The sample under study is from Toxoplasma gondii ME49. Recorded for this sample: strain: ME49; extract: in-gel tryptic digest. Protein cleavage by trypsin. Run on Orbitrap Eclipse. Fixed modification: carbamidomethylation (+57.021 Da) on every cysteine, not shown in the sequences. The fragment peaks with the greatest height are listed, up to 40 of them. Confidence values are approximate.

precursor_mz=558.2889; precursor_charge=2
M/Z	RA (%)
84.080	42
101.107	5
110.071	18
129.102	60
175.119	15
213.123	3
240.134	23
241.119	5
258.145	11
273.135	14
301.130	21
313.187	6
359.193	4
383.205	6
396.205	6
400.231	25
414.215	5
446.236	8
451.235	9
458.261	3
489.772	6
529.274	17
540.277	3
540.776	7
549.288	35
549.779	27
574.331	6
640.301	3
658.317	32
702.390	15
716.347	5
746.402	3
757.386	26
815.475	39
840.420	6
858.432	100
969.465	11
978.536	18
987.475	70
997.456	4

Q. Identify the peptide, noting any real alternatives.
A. KETVEEPQR (0.99)

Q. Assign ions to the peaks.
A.
| m/z | ion |
|---|---|
| 175.12 | y(1) |
| 400.23 | y(3) |
| 529.27 | y(4) |
| 658.32 | y(5) |
| 757.39 | y(6) |
| 858.43 | y(7) |
| 987.48 | y(8) |
| 258.15 | b(2) |
| 359.19 | b(3) |
| 458.26 | b(4) |
| 716.35 | b(6) |
| 383.21 | y(3)-NH3 |
| 640.30 | y(5)-H2O |
| 840.42 | y(7)-H2O |
| 969.47 | y(8)-H2O |
| 240.13 | b(2)-H2O |
| 241.12 | b(2)-NH3 |
| 101.11 | a(1) |
| 549.29 | prec-H2O++ |
| 549.78 | prec-NH3++ |
| 84.08 | immonium K-NH3 |

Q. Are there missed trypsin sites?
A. Count: 1. Location: after K1.